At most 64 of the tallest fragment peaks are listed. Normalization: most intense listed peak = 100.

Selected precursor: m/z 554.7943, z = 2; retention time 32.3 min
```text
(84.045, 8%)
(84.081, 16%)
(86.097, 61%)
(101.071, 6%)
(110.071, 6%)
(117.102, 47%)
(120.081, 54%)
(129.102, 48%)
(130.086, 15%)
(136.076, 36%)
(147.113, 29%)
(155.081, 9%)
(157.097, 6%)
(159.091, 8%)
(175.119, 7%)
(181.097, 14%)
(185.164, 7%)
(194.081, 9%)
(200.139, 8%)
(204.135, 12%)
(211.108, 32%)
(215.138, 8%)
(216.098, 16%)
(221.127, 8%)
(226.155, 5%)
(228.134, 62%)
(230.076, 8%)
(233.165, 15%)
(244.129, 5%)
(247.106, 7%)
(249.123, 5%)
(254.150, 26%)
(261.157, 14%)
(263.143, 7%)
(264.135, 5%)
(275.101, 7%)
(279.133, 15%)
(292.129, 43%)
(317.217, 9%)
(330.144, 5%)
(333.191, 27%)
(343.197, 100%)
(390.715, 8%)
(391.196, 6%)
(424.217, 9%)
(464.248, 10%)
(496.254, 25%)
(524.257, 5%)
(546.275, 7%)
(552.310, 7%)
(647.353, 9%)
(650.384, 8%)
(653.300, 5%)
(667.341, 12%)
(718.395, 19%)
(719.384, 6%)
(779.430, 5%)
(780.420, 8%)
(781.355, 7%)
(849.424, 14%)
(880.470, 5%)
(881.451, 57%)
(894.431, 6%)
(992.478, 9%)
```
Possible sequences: {"VQYANSLWK": 0.99}
Error: +2.5 ppm
Backbone bonds with an ion: 5 of 8
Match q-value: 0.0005
Protein's organism: Psylliodes chrysocephalus
Fragment annotation:
147.113: y1
333.191: y2
647.353: y5
718.395: y6
881.451: y7
228.134: b2
391.196: b3
129.102: y1-H2O
130.086: y1-NH3
992.478: y8-NH3
496.254: y8-H2O++
211.108: b2-NH3
200.139: a2
546.275: precursor-NH3++
84.045: imm(Q-NH3)
84.081: imm(K-NH3)
86.097: imm(L/I)
101.071: imm(Q)
136.076: imm(Y)
159.091: imm(W)

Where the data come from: The origin of the sample is Psylliodes chrysocephalus. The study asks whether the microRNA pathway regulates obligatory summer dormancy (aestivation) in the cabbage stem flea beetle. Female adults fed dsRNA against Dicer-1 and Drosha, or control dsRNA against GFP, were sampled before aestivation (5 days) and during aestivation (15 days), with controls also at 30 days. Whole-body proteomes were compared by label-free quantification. Sample conditions: material: whole body, adult females (pool of 4). Protease for the digest: trypsin. Spectra were recorded on Q Exactive using HCD fragmentation.